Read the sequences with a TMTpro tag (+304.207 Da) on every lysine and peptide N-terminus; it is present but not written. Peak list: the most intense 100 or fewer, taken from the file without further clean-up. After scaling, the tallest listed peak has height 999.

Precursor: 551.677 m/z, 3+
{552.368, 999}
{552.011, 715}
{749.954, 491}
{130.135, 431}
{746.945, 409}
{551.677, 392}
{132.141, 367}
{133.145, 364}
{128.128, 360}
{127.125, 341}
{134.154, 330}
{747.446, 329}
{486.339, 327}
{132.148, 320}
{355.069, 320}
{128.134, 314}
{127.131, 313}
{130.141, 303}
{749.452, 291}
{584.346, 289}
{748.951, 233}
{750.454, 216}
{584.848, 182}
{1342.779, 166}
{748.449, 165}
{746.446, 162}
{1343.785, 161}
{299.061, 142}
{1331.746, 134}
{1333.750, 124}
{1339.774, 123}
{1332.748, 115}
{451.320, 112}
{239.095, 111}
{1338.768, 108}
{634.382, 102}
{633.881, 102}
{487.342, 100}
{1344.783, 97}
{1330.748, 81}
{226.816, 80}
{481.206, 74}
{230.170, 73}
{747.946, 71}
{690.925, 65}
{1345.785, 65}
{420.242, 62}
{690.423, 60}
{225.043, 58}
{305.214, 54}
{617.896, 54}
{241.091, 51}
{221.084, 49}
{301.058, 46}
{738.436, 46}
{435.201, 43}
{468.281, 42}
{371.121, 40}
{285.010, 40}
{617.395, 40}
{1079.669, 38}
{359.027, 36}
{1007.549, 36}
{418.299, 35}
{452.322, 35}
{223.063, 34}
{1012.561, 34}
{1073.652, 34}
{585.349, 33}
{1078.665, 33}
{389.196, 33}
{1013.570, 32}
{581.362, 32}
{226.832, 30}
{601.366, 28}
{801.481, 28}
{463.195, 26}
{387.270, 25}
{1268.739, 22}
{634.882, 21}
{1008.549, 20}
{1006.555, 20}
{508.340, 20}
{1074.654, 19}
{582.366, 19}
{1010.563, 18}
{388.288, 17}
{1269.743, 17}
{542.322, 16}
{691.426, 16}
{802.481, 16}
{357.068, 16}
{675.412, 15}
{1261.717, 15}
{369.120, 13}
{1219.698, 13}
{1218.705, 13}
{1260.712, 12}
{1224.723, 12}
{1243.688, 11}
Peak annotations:
m/z 127.125: reporter ion
m/z 127.131: reporter ion
m/z 128.128: reporter ion
m/z 128.134: reporter ion
m/z 130.135: reporter ion
m/z 130.141: reporter ion
m/z 132.141: reporter ion
m/z 132.148: reporter ion
m/z 133.145: reporter ion
m/z 134.154: reporter ion
m/z 305.214: tag ion
m/z 387.270: y3
m/z 420.242: b1
m/z 486.339: y4
m/z 487.342: y4+i
m/z 551.677: parent^3
m/z 552.011: parent^3+i
m/z 584.346: b5^2
m/z 584.848: b5^2+i
m/z 585.349: b5^2+2i
m/z 601.366: y5
m/z 617.395: y8^2
m/z 617.896: y8^2+i
m/z 633.881: b6^2
m/z 634.382: b6^2+i
m/z 634.882: b6^2+2i
m/z 690.423: b7^2
m/z 690.925: b7^2+i
m/z 691.426: b7^2+2i
m/z 801.481: y7
m/z 802.481: y7+i
Proposed sequence: DKSLDVLVR (confidence 0.99)
Bond coverage: 6 of 8 | Source protein: Lipoprotein (Bd1804, Q6MM41) | Position in protein: 48-56 | Neutral mass: 1652.009 Da

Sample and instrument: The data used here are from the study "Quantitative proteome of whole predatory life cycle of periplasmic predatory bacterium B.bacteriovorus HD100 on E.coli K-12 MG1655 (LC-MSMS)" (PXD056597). The origin of the sample is Bdellovibrio bacteriovorus HD100. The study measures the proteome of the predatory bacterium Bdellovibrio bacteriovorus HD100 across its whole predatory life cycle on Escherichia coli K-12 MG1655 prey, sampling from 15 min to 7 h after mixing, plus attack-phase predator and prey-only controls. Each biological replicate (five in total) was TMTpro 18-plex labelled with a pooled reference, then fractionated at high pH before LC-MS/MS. The sample: strain: HD100 and K-12 MG1655; material: cell pellet; genotype: wild type; medium: Ca/HEPES buffer. Cleavage enzyme: trypsin. Spectrometer: Orbitrap Fusion Lumos.